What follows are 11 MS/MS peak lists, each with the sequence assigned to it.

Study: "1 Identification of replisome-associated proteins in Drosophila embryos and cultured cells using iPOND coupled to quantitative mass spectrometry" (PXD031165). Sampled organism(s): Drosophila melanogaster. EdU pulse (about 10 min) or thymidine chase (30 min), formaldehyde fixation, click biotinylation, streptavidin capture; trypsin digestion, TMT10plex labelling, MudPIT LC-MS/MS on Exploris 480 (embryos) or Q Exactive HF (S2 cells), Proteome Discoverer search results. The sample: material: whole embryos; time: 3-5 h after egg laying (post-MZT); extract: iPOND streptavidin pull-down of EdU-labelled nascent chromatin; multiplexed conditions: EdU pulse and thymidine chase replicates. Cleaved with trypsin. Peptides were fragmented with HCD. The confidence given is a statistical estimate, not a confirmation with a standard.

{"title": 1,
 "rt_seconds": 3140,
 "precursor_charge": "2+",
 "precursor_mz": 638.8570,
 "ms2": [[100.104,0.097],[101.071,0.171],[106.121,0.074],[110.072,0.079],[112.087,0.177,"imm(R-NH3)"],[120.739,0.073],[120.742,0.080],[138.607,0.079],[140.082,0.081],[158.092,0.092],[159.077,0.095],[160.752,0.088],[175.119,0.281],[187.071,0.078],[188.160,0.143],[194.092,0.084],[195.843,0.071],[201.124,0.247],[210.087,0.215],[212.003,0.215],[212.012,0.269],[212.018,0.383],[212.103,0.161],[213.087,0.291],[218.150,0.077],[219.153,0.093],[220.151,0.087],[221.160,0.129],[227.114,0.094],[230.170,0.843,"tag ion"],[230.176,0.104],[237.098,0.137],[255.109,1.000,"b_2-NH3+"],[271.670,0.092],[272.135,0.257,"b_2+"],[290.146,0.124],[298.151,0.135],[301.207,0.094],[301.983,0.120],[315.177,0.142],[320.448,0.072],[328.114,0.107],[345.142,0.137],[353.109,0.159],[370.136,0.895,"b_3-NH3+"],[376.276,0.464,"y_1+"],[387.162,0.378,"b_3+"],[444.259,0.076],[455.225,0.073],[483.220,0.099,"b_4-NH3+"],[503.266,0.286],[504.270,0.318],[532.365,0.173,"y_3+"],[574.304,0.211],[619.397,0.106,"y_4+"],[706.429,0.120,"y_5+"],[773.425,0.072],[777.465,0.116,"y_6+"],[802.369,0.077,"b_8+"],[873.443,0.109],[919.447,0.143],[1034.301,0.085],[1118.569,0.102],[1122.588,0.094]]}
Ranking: {"DRDIASSGVK[+229.1629]": "secure"}
Chemical formula: C50[13C]4H94N15[15N]O19; Mass error: +0.7 ppm; Share of listed intensity explained: 40%; Bonds covered: 8 of 9; Measured neutral mass: 1275.699 Da

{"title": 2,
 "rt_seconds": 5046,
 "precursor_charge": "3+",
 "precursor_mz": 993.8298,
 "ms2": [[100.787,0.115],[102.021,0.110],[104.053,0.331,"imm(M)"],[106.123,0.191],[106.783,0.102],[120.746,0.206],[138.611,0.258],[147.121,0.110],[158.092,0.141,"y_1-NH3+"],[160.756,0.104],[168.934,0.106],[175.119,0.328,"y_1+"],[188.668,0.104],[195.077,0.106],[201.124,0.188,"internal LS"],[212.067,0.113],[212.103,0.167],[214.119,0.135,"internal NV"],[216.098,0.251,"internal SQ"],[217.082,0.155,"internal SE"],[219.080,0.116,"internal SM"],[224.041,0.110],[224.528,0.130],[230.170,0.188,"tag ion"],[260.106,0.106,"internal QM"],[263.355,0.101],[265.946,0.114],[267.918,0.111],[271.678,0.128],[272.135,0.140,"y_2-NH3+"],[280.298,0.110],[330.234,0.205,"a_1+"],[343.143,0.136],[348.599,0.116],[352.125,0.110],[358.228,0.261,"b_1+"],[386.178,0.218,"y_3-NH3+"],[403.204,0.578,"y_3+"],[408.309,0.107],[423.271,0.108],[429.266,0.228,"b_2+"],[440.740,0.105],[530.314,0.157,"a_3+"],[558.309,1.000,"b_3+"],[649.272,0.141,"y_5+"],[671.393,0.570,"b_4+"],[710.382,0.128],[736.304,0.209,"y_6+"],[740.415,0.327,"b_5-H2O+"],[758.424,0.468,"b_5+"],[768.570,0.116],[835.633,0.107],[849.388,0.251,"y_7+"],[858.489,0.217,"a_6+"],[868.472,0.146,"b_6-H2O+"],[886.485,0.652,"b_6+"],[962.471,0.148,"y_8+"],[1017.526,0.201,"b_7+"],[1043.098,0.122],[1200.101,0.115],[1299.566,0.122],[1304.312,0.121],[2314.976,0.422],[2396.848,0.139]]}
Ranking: {"[+229.1629]-QAELSQMQTQISETNVILSMDNNR": "secure"}
Chemical formula: C119[13C]4H208N35[15N]O45S2; Mass error: +1.2 ppm; Share of listed intensity explained: 63%; Bonds covered: 13 of 23; Measured neutral mass: 2978.468 Da

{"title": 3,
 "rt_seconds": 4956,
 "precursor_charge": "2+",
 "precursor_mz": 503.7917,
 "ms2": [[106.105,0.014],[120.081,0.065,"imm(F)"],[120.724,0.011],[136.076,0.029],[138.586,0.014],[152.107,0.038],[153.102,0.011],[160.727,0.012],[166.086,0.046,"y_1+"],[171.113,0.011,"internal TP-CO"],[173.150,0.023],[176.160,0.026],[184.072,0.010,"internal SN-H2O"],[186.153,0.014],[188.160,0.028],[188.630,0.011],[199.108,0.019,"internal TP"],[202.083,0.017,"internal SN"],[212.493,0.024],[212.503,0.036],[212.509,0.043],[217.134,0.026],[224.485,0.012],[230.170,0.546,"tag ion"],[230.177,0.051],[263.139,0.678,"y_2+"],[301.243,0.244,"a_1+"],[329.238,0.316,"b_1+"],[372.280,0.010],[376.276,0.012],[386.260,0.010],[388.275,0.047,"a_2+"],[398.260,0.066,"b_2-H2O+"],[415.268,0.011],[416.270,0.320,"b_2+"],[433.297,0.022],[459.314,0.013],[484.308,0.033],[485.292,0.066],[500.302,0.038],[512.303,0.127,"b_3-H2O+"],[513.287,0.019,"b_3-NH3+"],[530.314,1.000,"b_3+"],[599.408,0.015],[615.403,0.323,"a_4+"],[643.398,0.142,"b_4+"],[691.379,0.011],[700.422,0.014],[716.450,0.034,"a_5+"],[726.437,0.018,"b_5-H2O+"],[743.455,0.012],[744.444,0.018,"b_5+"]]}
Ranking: {"[+229.1629]-VSNLTPF": "secure"}
Chemical formula: C44[13C]4H76N9[15N]O13; Mass error: -0.9 ppm; Share of listed intensity explained: 86%; Bonds covered: 6 of 6; Measured neutral mass: 1005.569 Da

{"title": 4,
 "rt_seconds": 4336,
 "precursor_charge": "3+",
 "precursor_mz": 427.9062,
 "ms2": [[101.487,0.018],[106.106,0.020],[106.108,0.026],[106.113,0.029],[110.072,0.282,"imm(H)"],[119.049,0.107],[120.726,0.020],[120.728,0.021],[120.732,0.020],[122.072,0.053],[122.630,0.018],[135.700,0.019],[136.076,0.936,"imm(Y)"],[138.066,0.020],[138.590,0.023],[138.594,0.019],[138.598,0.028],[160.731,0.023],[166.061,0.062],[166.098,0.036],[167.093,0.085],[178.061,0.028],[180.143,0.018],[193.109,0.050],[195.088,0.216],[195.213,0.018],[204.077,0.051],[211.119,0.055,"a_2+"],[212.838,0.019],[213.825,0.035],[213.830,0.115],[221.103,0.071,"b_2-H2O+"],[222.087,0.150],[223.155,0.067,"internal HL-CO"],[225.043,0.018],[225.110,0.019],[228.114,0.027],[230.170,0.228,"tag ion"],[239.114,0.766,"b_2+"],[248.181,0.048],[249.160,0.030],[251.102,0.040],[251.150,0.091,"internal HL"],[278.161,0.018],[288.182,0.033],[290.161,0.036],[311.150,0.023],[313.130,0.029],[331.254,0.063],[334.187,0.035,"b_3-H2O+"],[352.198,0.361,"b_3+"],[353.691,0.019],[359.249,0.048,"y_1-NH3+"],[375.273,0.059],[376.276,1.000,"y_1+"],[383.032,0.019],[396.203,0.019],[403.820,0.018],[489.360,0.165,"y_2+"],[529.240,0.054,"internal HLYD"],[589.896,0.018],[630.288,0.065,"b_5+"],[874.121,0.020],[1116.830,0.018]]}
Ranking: {"THLYDYLK[+229.1629]": "secure"}
Chemical formula: C58[13C]4H93N12[15N]O16; Mass error: -0.0 ppm; Share of listed intensity explained: 69%; Bonds covered: 5 of 7; Measured neutral mass: 1280.697 Da

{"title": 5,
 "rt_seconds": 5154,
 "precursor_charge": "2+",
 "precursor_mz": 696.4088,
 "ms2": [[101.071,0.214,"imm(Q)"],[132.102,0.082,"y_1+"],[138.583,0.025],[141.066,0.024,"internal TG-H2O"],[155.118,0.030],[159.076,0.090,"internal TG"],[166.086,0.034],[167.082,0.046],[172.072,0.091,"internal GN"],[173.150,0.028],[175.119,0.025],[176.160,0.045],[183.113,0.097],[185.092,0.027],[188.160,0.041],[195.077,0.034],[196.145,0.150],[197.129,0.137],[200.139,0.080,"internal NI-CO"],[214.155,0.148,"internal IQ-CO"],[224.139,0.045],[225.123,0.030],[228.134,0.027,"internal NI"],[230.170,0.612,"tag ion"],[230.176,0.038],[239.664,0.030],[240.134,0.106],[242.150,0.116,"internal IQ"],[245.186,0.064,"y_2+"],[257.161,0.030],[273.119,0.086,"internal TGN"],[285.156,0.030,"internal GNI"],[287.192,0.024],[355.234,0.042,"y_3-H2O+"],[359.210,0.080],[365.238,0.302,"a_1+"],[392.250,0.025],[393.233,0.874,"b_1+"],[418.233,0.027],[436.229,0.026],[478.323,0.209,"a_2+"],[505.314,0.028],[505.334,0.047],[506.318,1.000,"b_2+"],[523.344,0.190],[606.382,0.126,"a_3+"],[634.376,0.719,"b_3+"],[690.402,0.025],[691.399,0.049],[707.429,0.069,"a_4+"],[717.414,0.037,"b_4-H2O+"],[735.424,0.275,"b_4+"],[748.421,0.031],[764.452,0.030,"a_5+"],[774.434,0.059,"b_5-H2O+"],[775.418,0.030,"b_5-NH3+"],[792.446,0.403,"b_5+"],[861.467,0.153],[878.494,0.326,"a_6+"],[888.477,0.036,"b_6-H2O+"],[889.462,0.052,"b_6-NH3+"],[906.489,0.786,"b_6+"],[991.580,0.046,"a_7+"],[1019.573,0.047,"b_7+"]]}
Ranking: {"[+229.1629]-YIQTGNIQIL": "secure"}
Chemical formula: C61[13C]4H107N14[15N]O18; Mass error: +0.5 ppm; Share of listed intensity explained: 81%; Bonds covered: 9 of 9; Measured neutral mass: 1390.803 Da

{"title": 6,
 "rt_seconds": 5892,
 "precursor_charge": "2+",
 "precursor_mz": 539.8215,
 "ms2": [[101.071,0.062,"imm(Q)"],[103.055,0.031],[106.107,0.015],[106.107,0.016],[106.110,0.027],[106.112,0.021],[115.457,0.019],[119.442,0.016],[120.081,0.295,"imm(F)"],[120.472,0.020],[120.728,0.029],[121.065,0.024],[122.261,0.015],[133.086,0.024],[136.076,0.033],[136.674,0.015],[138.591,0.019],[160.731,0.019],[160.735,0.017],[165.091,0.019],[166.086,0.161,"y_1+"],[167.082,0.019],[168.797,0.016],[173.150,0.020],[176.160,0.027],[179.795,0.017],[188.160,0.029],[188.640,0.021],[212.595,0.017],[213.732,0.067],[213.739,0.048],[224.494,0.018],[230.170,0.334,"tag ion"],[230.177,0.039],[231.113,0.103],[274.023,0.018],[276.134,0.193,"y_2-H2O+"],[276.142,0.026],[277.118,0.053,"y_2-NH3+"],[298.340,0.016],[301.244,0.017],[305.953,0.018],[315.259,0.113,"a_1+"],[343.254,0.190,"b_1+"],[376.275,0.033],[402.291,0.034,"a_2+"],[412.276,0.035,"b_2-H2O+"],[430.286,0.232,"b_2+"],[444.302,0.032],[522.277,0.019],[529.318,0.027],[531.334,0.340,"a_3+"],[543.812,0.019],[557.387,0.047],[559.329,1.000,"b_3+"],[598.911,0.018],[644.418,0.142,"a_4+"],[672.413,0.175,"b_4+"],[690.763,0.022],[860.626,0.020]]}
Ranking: {"[+229.1629]-LSEILQF": "probable"}
Chemical formula: C48[13C]4H84N9[15N]O14; Mass error: +1.1 ppm; Share of listed intensity explained: 74%; Bonds covered: 5 of 6; Measured neutral mass: 1077.628 Da

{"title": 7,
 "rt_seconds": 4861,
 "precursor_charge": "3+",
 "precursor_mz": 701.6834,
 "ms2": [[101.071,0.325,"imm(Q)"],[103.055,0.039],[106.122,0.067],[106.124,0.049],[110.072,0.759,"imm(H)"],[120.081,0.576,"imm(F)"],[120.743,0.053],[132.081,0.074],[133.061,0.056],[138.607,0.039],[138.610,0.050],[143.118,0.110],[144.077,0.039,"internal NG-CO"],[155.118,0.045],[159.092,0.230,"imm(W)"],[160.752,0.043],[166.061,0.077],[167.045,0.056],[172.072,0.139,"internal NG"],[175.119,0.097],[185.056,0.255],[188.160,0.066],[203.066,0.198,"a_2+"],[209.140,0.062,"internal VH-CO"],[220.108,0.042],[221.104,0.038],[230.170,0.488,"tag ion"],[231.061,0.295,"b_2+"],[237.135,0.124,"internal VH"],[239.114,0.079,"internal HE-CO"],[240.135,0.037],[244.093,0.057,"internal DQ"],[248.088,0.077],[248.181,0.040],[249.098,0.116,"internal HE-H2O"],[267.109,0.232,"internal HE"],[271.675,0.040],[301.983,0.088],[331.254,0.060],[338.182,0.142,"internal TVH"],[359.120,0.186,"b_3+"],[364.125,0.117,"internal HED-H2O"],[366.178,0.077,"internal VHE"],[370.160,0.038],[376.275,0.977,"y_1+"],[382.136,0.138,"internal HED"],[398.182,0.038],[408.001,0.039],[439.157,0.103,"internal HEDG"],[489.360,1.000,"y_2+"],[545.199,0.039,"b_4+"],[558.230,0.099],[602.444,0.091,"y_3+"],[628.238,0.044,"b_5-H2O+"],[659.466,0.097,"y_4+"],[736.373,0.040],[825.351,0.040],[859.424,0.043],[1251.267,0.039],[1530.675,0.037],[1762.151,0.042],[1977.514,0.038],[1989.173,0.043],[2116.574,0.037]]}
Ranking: {"DDQWTVHEDGFNGLLK[+229.1629]": "probable"}
Chemical formula: C91[13C]4H140N23[15N]O30; Mass error: +0.6 ppm; Share of listed intensity explained: 76%; Bonds covered: 7 of 15; Measured neutral mass: 2102.028 Da

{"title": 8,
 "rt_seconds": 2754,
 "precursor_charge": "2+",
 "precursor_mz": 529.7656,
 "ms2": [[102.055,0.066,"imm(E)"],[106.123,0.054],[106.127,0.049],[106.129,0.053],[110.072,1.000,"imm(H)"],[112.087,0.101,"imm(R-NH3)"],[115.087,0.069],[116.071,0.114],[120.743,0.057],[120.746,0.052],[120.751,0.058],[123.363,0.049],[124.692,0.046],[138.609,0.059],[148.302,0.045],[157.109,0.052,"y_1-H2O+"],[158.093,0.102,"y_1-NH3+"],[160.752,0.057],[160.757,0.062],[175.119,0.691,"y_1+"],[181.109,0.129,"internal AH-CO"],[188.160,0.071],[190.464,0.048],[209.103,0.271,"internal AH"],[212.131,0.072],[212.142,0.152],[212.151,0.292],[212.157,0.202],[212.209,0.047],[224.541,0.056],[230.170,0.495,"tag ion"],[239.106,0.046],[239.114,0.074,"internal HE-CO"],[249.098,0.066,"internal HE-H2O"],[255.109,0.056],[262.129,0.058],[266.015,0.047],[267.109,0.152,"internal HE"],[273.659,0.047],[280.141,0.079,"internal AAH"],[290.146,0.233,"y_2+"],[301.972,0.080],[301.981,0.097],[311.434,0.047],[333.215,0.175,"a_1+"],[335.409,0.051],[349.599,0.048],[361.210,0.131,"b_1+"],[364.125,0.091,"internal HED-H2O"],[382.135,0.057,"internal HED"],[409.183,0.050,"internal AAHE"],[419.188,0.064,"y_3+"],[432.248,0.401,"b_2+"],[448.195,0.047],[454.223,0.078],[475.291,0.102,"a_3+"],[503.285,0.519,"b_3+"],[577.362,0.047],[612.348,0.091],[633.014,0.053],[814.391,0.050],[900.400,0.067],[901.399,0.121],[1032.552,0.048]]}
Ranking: {"[+229.1629]-MAAHEDR": "secure"}
Chemical formula: C40[13C]4H72N13[15N]O14S; Mass error: -1.1 ppm; Share of listed intensity explained: 63%; Bonds covered: 6 of 6; Measured neutral mass: 1057.517 Da

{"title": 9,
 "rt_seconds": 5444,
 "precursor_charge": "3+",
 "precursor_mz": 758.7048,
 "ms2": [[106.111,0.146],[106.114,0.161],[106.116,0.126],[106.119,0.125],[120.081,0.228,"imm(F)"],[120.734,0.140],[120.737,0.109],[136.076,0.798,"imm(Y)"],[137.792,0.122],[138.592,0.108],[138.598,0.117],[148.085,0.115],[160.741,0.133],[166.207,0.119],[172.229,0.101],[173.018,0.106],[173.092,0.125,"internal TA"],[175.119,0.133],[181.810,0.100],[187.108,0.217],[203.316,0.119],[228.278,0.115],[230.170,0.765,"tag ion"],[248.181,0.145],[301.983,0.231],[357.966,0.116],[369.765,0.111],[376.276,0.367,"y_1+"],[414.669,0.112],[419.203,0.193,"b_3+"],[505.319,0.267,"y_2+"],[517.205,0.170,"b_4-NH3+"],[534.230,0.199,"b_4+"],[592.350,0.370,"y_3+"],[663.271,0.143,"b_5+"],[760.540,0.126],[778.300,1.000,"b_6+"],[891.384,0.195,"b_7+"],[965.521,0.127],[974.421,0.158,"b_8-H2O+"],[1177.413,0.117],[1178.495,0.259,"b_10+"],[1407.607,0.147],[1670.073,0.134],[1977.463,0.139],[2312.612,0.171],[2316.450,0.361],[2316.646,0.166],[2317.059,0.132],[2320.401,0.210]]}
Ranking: {"RFDDEDITADVEYLSEK[+229.1629]": "secure"}
Chemical formula: C96[13C]4H153N22[15N]O37; Mass error: +1.0 ppm; Share of listed intensity explained: 51%; Bonds covered: 9 of 16; Measured neutral mass: 2273.093 Da

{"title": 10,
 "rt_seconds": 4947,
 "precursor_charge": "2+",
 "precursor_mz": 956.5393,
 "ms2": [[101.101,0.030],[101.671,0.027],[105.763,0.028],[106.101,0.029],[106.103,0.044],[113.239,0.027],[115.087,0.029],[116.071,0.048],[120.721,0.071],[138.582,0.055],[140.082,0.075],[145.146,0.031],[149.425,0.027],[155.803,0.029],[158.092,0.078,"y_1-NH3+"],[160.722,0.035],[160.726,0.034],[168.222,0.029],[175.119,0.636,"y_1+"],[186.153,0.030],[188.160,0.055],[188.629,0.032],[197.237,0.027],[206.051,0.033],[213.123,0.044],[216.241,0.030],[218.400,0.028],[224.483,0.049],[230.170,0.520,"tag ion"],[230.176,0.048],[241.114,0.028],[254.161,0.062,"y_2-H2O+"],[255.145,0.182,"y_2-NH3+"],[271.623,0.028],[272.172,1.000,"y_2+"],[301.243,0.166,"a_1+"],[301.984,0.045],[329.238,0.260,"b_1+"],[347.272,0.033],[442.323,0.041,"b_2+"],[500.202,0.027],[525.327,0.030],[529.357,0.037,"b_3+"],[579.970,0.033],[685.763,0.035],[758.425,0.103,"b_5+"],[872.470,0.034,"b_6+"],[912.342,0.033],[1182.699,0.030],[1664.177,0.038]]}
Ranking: {"[+229.1629]-VISNDNLTAAALLDPR": "probable"}
Chemical formula: C80[13C]4H143N22[15N]O27; Mass error: +0.6 ppm; Share of listed intensity explained: 69%; Bonds covered: 7 of 15; Measured neutral mass: 1911.064 Da

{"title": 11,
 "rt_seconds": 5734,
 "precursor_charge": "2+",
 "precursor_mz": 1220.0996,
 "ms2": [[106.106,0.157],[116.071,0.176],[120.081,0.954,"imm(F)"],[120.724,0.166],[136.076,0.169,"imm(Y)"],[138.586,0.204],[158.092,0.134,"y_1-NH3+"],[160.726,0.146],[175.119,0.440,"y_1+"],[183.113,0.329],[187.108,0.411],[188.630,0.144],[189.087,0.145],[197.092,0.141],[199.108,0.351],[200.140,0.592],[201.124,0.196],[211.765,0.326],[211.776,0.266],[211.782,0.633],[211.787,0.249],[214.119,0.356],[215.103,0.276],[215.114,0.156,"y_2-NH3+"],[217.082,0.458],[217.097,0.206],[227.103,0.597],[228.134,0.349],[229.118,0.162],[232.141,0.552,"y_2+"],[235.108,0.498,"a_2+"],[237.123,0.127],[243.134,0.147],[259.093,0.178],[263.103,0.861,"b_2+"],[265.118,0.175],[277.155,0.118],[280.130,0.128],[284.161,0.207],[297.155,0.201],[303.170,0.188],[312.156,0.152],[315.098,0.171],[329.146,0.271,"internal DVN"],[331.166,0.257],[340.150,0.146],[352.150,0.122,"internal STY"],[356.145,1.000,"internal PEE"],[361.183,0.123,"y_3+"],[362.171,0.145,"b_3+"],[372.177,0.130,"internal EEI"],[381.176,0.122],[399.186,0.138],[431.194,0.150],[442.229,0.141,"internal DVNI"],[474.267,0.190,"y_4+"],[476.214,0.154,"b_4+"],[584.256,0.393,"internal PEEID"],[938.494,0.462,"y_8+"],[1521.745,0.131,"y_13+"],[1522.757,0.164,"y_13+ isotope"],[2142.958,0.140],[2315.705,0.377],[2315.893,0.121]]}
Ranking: {"FDVNISELPEEIDLSTYIEGR": "probable"}
Chemical formula: C108H167N25O39; Mass error: -0.3 ppm; Share of listed intensity explained: 41%; Bonds covered: 9 of 20; Measured neutral mass: 2438.185 Da